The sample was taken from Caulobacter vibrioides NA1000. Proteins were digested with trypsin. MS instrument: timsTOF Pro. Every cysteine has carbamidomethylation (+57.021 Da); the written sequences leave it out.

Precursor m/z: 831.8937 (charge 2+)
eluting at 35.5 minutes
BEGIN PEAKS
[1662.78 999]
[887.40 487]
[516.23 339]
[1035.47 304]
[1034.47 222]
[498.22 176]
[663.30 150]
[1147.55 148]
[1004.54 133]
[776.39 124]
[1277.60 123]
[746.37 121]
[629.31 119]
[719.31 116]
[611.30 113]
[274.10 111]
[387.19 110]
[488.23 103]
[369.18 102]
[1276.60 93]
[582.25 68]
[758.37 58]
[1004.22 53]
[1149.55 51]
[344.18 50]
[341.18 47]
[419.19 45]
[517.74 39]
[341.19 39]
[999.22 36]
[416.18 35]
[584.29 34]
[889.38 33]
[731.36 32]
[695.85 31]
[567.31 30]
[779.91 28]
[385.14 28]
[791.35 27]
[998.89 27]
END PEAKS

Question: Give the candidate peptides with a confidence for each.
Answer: GDTIEIFPAHYEDR
ID confidence: almost certain, 99%

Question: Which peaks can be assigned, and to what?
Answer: b3 = 274.10; internal TIE = 344.18; b4-H2O = 369.18; b4 = 387.19; y3 = 419.19; b5-H2O = 498.22; b5 = 516.23; y8++ = 517.74; y4 = 582.25; b6-H2O = 611.30; b6 = 629.31; y5 = 719.31; b7-H2O = 758.37; b7 = 776.39; y7 = 887.40; y8 = 1034.47; y9 = 1147.55; y10 = 1276.60; y10 iso1 = 1277.60; precursor = 1662.78

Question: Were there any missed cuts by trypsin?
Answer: There are none.

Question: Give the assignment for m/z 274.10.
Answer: m/z 274.10 = b3; the first 3 residues (GDT), charge 1+.

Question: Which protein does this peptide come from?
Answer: UvrABC system protein B (uvrB, A0A0H3CCA9), residues 239 to 252.